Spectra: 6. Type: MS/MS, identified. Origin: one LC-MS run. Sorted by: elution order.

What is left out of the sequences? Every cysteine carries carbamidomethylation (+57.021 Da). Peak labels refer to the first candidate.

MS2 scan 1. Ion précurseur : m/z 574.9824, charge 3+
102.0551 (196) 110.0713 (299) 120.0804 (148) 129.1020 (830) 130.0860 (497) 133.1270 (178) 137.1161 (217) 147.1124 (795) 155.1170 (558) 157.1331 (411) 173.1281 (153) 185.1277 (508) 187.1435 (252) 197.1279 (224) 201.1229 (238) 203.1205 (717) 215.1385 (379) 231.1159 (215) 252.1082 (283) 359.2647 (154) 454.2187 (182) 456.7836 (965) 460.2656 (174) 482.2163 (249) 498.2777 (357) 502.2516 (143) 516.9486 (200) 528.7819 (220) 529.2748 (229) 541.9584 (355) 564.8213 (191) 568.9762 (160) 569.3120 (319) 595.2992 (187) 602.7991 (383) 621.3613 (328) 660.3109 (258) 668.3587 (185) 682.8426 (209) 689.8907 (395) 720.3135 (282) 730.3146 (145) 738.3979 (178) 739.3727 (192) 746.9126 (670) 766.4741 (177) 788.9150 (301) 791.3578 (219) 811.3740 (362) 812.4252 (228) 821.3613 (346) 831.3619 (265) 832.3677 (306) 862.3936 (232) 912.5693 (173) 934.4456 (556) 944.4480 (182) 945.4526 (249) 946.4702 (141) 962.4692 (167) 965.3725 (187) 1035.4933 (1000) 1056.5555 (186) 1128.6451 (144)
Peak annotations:
147.1124,y1
359.2647,y3
456.7836,y8 2+
564.8213,y10 2+
621.3613,y11 2+
689.8907,y12 2+
460.2656,y12 3+
746.9126,y13 2+
498.2777,y13 3+
812.4252,y14 2+
541.9584,y14 3+
231.1159,b2
482.2163,b4
595.2992,b5
811.3740,b7
682.8426,b12 2+
788.9150,b14 2+
129.1020,y1-H2O
130.0860,y1-NH3
738.3979,y13-NH3 2+
203.1205,a2
454.2187,a4
568.9762,prec-H2O 3+
110.0713,imm. H
569.3120,prec-H2O 3+ isotope
Suggested sequence: VMNHITDGPRKDLVK - almost certain, 99%

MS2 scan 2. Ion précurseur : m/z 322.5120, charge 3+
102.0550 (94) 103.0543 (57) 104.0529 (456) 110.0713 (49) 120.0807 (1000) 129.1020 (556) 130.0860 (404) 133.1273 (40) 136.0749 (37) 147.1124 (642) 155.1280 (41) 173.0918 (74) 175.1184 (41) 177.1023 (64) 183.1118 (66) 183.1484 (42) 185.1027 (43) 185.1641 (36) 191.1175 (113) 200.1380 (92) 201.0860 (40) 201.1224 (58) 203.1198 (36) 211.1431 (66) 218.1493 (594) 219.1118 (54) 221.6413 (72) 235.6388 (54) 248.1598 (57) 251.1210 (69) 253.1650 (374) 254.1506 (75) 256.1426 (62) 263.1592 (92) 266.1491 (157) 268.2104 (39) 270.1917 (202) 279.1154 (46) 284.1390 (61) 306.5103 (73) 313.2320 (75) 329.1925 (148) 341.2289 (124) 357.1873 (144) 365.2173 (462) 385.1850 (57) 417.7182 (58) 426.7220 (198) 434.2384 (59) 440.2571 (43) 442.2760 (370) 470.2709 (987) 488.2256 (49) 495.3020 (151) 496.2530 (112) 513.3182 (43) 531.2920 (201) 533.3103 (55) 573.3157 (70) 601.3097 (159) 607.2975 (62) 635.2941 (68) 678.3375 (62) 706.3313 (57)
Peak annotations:
147.1124,y1
218.1493,y2
365.2173,y3
183.1118,y3 2+
496.2530,y4
426.7220,y7 2+
270.1917,b2
341.2289,b3
470.2709,b4
235.6388,b4 2+
601.3097,b5
129.1020,y1-H2O
130.0860,y1-NH3
200.1380,y2-H2O
201.1224,y2-NH3
417.7182,y7-H2O 2+
253.1650,b2-NH3
313.2320,a3
442.2760,a4
573.3157,a5
173.0918,internal-AE-CO
191.1175,internal-FA-CO
201.0860,internal-AE
219.1118,internal-FA
251.1210,internal-MF-CO
279.1154,internal-MF
357.1873,internal-RAE
488.2256,internal-RAEM
102.0550,imm. E
104.0529,imm. M
120.0807,imm. F
Suggested sequence: IRAEMFAK - almost certain, 99%

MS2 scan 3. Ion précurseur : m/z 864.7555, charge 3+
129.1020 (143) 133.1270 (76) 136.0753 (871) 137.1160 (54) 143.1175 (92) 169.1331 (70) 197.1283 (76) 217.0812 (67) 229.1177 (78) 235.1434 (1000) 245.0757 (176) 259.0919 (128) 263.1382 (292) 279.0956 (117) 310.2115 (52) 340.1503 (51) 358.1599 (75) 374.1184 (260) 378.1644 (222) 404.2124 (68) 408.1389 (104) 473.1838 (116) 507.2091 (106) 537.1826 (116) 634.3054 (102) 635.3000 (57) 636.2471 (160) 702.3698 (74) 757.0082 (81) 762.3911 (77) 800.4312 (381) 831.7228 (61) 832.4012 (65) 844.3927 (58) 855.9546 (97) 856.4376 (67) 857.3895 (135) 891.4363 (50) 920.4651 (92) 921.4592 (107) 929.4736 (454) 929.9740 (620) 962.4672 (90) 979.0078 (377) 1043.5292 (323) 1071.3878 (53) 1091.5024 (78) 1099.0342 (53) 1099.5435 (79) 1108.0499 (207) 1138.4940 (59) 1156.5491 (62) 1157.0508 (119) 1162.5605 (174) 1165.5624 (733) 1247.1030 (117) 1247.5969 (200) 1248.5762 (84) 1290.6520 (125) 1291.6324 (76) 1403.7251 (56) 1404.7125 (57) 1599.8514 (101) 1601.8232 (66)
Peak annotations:
404.2124,y3
634.3054,y5
762.3911,y6
891.4363,y7
962.4672,y8
1162.5605,y10
1290.6520,y11
1403.7251,y12
702.3698,y12 2+
1599.8514,y14
800.4312,y14 2+
929.4736,y16 2+
979.0078,y17 2+
1043.5292,y18 2+
1108.0499,y19 2+
1165.5624,y20 2+
1247.1030,y21 2+
263.1382,b2
378.1644,b3
507.2091,b4
636.2471,b5
129.1020,y1-H2O
855.9546,y15-H2O 2+
856.4376,y15-NH3 2+
920.4651,y16-H2O 2+
1099.0342,y19-H2O 2+
1099.5435,y19-NH3 2+
1156.5491,y20-H2O 2+
1157.0508,y20-NH3 2+
235.1434,a2
169.1331,internal-PV-CO
197.1283,internal-PV
217.0812,internal-DE-CO
229.1177,internal-EV
245.0757,internal-DE
259.0919,internal-EE
279.0956,internal-YD
310.2115,internal-PVL
340.1503,internal-EEV-H2O
358.1599,internal-EEV
374.1184,internal-DEE
408.1389,internal-YDE
473.1838,internal-DEEV
537.1826,internal-YDEE
136.0753,imm. Y
929.9740,y16 2+ isotope
1247.5969,y21 2+ isotope
Suggested sequence: VYDEEVEEPVLKAEAEKTEQEK - almost certain, 99%

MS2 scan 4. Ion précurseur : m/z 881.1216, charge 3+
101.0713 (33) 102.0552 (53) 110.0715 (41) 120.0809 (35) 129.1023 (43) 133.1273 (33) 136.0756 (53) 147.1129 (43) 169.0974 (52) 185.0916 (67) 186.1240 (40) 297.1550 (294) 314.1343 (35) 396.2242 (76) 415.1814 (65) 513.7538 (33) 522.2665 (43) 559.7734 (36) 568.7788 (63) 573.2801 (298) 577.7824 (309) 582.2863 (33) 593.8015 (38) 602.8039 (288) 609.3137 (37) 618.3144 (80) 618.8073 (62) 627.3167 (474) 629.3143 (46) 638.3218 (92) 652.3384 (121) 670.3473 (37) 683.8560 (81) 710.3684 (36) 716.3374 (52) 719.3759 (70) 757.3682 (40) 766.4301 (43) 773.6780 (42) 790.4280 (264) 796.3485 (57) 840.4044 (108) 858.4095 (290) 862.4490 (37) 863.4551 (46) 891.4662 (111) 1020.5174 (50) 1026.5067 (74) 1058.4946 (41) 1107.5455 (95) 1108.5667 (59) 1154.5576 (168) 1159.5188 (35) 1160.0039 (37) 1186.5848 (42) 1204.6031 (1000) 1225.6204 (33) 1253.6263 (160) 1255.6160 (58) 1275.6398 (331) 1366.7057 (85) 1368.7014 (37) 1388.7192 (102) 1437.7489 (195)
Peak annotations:
147.1129,y1
790.4280,y8
891.4662,y9
1020.5174,y10
1107.5455,y11
1204.6031,y12
602.8039,y12 2+
1275.6398,y13
638.3218,y13 2+
1388.7192,y14
573.2801,b5
757.3682,b7
858.4095,b8
1026.5067,b10
513.7538,b10 2+
1154.5576,b11
577.7824,b11 2+
1253.6263,b12
627.3167,b12 2+
1366.7057,b13
683.8560,b13 2+
1437.7489,b14
719.3759,b14 2+
129.1023,y1-H2O
1186.5848,y12-H2O
593.8015,y12-H2O 2+
629.3143,y13-H2O 2+
840.4044,b8-H2O
568.7788,b11-H2O 2+
618.3144,b12-H2O 2+
618.8073,b12-NH3 2+
710.3684,b14-H2O 2+
169.0974,internal-PA
185.0916,internal-PS
297.1550,internal-PAQ
314.1343,internal-PSE
396.2242,internal-PAQV
415.1814,internal-PSET
582.2863,internal-PSTPAQ
101.0713,imm. Q
102.0552,imm. E
Suggested sequence: MRGLDPSTPAQVIAPSETPSSSSVVK - almost certain, 99%

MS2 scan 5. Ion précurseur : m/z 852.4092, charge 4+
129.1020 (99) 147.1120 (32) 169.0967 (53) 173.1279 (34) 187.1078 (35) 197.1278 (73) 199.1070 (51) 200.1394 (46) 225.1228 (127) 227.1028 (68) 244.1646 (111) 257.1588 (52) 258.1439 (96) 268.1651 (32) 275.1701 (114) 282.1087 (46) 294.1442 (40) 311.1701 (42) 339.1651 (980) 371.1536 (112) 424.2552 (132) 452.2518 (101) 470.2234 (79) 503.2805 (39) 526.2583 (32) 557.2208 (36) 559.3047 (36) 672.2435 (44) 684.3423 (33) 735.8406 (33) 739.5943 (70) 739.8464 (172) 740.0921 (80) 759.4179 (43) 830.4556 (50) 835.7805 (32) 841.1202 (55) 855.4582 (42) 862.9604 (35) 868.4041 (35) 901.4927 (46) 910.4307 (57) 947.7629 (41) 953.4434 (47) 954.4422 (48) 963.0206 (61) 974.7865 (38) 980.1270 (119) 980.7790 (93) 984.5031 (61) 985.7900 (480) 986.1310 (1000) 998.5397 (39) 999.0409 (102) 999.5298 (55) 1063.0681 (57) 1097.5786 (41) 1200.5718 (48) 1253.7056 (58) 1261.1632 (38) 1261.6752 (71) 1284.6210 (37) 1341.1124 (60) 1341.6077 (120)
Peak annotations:
147.1120,y1
275.1701,y2
503.2805,y4
855.4582,y7
984.5031,y8
1097.5786,y9
910.4307,y22 3+
953.4434,y23 3+
985.7900,y24 3+
225.1228,b2
339.1651,b3
452.2518,b4
129.1020,y1-H2O
257.1588,y2-H2O
258.1439,y2-NH3
197.1278,a2
311.1701,a3
424.2552,a4
557.2208,internal-PENTD
672.2435,internal-PENTDD
986.1310,y24 3+ isotope
Suggested sequence: [Gln->pyro-Glu]-QLNLPENTDDWTKEDVNQWLESHKIDQK - highly likely, 90%

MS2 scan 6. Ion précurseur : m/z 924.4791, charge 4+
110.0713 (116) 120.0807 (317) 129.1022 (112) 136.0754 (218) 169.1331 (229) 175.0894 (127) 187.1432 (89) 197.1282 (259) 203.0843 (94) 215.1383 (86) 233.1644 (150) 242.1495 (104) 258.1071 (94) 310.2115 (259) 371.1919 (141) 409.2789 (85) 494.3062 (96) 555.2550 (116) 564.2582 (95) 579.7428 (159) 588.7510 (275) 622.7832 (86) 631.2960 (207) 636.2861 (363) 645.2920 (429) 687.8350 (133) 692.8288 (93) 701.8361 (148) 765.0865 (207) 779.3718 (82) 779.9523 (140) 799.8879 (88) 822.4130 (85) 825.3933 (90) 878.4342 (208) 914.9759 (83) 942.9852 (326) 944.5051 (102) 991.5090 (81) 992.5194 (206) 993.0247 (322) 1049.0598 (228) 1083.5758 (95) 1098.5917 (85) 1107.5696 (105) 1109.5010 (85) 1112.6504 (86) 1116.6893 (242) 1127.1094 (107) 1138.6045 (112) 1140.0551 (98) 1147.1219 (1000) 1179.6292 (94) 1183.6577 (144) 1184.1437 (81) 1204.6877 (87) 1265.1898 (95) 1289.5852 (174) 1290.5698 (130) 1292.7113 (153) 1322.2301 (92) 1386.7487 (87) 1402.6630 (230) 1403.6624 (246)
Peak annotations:
1083.5758,y9
822.4130,y14 2+
942.9852,y17 2+
992.5194,y18 2+
1049.0598,y19 2+
1098.5917,y20 2+
1147.1219,y21 2+
765.0865,y21 3+
203.0843,b2
588.7510,b10 2+
1289.5852,b11
645.2920,b11 2+
1402.6630,b12
701.8361,b12 2+
799.8879,b14 2+
129.1022,y1-H2O
1138.6045,y21-NH3 2+
579.7428,b10-H2O 2+
636.2861,b11-H2O 2+
692.8288,b12-H2O 2+
175.0894,a2
169.1331,internal-PV-CO
187.1432,internal-TI-CO
197.1282,internal-PV
215.1383,internal-TI
242.1495,internal-GAL
258.1071,internal-EQ
310.2115,internal-IPV
409.2789,internal-PVLV
110.0713,imm. H
120.0807,imm. F
993.0247,y18 2+ isotope
1403.6624,b12 isotope
Suggested sequence: AMESHKDEFTIIPVLVGALSESKEQEFGKLFSK - highly likely, 90%

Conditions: Sampled organism(s): Homo sapiens. Recorded for this sample: extract: whole proteome; method: triplex SILAC (light/medium/heavy), basic reversed-phase fractionation, Q Exactive; silac mix: light lenalidomide 1 uM, medium lenalidomide 10 uM, heavy DMSO; fraction: 06. Digestion was done with trypsin. Fragmentation was done with HCD.